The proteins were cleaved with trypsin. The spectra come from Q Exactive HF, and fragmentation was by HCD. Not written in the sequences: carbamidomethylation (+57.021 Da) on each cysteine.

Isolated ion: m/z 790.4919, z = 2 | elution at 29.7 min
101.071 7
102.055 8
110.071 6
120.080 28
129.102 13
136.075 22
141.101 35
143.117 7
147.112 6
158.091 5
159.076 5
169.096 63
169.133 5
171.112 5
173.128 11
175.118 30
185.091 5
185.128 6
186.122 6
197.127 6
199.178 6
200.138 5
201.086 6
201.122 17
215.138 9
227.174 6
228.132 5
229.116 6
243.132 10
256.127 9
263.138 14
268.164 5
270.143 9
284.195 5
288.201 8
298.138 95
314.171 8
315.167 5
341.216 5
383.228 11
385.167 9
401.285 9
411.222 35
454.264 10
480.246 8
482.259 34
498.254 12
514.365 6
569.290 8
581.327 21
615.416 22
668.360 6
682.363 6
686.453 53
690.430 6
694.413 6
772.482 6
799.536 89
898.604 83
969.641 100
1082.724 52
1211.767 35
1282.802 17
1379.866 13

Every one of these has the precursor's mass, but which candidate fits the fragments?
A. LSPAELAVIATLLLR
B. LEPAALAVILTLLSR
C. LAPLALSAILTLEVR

Chosen: A (LSPAELAVIATLLLR). Series b and y, matched ions: 16 for A, 4 for B and 2 for C.

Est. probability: 99%
Fragment annotation: 175.12: y1, 288.20: y2, 401.29: y3, 514.37: y4, 615.42: y5, 686.45: y6, 799.54: y7, 898.60: y8, 969.64: y9, 1082.72: y10, 1211.77: y11, 1282.80: y12, 1379.87: y13, 690.43: y13++, 201.12: b2, 498.25: b5, 158.09: y1-NH3, 480.25: b5-H2O, 173.13: a2, 141.10: PA-CO internal, 143.12: AV-CO internal, 169.10: PA internal, 171.11: AV internal, 185.09: SP internal, 185.13: LA internal, 197.13: TL-H2O internal, 199.18: LL-CO internal, 201.09: AE internal, 215.14: TL internal, 227.17: LL internal, 243.13: EL internal, 256.13: SPA internal, 284.20: LAV internal, 298.14: PAE internal, 314.17: AEL internal, 385.17: SPAE internal, 411.22: PAEL internal, 482.26: PAELA internal, 581.33: PAELAV internal, 102.06: immonium E